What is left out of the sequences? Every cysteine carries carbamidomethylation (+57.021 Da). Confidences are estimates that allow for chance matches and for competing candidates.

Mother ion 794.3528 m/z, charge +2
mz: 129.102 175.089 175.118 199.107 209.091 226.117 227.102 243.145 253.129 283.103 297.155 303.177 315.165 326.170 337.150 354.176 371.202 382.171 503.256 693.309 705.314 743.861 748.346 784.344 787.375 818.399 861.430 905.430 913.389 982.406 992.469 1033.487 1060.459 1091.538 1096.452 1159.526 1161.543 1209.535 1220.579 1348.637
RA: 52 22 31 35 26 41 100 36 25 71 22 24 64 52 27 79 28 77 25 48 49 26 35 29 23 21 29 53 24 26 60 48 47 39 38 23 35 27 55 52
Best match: MAPEVFEGSNYSEK
Estimated confidence: fairly high
Modifications: none | Precursor error: -0.8 ppm | Bonds covered: 5 of 13 | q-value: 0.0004 | Cleavage: one end was not made by the enzyme | Order not fixed by the main ion series: M1-A2, P3-E4, G8-K14
Ion assignments: y1-H2O (129.102); a2 (175.089); y12(2+) (693.309); y7 (784.344); y8 (913.389); y9 (1060.459); y10 (1159.526)

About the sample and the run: Species: Homo sapiens. The study looks for actin-binding proteins that interact with the kinase MELK, which supports coronavirus infection by stabilising the actin cytoskeleton. HEK293T cells were transfected with FLAG-tagged MELK or an empty vector, and anti-FLAG co-immunoprecipitates were identified by mass spectrometry. Conditions of this sample: strain: HEK293T; material: cell lysate; extract: anti-FLAG immunoprecipitate, 3×FLAG peptide eluate; time: 48 h after transfection. The protease used was trypsin. Spectra were recorded on Q Exactive HF using HCD fragmentation.